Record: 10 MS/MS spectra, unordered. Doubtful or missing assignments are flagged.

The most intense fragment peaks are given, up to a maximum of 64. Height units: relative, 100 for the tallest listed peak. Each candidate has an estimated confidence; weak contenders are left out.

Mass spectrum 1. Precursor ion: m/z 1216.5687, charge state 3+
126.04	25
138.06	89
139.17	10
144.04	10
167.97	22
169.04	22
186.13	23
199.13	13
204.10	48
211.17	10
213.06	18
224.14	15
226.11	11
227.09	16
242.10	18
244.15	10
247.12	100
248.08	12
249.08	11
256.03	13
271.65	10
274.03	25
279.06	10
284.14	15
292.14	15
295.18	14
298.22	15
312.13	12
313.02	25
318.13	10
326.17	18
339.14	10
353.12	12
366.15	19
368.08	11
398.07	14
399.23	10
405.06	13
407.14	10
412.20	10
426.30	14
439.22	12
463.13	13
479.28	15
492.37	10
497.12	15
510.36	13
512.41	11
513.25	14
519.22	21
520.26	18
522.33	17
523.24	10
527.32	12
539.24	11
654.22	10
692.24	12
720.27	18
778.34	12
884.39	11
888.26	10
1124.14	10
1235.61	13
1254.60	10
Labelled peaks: none made
Suggested sequence: unassigned

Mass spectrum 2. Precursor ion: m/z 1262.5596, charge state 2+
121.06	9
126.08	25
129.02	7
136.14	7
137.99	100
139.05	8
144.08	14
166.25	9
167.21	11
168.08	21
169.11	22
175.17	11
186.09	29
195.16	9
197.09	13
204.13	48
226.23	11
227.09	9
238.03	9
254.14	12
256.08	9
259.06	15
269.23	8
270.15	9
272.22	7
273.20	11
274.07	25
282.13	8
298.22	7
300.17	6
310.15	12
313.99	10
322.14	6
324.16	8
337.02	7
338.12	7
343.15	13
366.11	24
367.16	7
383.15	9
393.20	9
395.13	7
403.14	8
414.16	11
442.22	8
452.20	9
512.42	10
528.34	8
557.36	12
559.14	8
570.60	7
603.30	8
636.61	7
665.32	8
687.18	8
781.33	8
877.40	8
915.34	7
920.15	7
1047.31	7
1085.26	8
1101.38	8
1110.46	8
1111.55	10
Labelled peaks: none made
Suggested sequence: no peptide assigned

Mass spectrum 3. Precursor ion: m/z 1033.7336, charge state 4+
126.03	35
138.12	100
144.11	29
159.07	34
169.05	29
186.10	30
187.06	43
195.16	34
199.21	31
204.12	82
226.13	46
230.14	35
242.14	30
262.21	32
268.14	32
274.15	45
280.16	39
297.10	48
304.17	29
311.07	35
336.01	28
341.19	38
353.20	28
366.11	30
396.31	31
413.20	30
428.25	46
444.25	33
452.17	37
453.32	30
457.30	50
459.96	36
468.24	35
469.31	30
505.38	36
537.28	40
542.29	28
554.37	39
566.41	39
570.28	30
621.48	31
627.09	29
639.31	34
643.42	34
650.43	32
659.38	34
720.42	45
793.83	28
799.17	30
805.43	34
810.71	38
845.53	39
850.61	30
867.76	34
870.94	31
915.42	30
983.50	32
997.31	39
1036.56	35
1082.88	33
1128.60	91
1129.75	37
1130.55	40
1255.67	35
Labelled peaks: none made
Suggested sequence: unassigned

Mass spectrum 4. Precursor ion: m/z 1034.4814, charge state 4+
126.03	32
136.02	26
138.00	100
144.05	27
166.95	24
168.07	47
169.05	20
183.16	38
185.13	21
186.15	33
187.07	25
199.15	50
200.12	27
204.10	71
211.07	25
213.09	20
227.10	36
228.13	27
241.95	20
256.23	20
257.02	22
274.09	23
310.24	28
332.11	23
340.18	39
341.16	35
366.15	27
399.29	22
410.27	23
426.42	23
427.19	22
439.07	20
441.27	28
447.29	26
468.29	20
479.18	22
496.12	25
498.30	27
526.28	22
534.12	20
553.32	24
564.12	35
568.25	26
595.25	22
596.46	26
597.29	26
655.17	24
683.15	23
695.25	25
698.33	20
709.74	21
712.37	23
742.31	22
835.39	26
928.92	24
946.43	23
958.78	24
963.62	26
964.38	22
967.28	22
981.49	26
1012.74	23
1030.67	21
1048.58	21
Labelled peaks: none made
Suggested sequence: unidentified

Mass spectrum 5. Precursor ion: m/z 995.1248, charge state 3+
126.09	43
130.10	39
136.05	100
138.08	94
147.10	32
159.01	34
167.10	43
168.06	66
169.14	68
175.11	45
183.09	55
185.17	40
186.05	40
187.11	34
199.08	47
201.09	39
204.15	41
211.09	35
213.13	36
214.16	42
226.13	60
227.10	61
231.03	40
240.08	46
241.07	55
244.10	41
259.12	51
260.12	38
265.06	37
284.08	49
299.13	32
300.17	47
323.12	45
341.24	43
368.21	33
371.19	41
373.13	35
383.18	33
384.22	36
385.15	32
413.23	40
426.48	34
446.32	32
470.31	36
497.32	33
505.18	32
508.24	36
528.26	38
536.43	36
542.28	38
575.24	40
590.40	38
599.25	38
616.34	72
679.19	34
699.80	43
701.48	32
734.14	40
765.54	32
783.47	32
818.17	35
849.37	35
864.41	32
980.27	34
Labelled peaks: none made
Suggested sequence: unknown

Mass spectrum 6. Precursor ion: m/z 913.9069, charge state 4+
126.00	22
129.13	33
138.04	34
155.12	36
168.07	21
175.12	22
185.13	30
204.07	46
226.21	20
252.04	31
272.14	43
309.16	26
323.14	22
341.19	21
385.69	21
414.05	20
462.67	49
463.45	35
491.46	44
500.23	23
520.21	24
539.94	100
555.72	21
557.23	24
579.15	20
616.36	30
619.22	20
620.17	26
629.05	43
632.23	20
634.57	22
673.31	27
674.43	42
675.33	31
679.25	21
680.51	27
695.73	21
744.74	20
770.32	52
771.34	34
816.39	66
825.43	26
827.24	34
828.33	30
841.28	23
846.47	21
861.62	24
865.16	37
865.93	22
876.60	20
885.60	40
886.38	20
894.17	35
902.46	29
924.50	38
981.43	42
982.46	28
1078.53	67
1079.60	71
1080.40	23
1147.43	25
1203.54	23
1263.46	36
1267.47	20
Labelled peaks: none made
Suggested sequence: unknown

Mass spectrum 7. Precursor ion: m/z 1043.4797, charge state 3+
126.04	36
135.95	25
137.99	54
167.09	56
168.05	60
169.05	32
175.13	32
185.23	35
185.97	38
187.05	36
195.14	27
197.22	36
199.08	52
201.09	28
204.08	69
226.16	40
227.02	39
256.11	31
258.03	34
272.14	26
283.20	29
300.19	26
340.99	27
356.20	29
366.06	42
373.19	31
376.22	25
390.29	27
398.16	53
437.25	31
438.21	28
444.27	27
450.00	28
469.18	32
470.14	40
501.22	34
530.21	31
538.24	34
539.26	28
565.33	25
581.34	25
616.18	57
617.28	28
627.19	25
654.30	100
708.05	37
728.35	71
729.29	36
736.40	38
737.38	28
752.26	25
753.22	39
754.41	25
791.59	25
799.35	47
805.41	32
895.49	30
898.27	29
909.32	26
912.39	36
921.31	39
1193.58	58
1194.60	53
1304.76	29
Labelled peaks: none made
Suggested sequence: unidentified

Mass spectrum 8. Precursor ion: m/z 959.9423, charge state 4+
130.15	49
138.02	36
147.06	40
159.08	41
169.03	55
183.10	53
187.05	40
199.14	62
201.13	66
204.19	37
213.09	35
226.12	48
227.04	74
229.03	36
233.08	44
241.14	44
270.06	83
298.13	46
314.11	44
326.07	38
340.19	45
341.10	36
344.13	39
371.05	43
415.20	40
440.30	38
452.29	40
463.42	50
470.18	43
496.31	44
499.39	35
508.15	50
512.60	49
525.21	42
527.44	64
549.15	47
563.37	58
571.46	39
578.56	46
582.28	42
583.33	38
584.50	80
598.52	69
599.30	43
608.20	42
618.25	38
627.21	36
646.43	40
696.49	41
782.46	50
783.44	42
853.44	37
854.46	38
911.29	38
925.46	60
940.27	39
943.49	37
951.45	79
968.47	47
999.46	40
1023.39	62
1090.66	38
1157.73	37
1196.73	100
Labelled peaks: none made
Suggested sequence: not identified

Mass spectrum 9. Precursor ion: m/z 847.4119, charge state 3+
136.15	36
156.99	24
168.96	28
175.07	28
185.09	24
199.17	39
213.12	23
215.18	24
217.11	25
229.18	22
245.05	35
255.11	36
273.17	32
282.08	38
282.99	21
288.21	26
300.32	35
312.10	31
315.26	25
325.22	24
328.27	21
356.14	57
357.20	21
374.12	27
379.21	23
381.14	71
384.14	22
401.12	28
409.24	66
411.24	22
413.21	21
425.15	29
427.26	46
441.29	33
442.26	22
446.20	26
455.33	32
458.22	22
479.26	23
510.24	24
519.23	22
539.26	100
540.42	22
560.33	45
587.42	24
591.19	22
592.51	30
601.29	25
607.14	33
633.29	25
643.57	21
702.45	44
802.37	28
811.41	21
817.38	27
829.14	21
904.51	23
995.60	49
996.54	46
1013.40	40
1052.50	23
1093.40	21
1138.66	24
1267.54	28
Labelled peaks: none made
Suggested sequence: no reliable match

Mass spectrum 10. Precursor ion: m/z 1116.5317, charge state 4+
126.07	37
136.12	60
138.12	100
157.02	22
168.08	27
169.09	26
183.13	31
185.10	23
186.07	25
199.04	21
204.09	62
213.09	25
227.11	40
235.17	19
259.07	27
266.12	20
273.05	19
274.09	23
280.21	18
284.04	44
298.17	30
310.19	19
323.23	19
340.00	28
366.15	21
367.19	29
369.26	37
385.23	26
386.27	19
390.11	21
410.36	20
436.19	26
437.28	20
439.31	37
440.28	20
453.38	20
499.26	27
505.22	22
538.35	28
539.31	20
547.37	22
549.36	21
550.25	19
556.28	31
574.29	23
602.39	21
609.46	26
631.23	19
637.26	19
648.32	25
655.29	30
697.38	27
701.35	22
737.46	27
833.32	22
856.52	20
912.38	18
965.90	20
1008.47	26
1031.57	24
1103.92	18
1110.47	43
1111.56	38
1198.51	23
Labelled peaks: none made
Suggested sequence: none found

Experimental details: Biological source: Mus musculus. Data were collected on Orbitrap Fusion Lumos. Low-resolution MS/MS; allow 0.5 m/z on fragment masses.